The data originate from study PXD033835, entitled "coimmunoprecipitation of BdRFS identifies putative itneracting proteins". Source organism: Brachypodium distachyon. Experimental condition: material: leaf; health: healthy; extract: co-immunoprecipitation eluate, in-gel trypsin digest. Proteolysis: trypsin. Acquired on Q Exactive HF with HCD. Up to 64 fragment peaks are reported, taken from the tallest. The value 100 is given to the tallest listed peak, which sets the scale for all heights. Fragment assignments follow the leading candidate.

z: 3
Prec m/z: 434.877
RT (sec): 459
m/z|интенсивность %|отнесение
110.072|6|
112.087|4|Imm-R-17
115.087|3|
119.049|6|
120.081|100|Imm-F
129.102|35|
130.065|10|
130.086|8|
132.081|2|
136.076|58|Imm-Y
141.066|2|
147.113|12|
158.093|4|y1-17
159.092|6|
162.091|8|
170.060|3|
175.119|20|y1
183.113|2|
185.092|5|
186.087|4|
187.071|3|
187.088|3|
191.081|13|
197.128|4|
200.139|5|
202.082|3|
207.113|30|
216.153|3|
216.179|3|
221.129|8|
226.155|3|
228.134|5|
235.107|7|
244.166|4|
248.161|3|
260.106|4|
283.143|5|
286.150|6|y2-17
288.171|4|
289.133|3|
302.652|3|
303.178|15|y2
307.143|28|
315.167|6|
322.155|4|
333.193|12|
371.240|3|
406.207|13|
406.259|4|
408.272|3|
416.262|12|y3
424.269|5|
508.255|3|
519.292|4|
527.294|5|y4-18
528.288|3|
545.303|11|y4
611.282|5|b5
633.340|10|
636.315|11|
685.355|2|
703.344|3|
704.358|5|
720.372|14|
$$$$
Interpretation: KFYDGM[+15.9949]EIQR 99%
Share of listed intensity explained: 40%
Cleavages seen: 5 of 9
From protein: peptidylprolyl isomerase (LOC100824311, I1I6Q4)
Residues: 267-276
Neutral mass: 1301.609 Da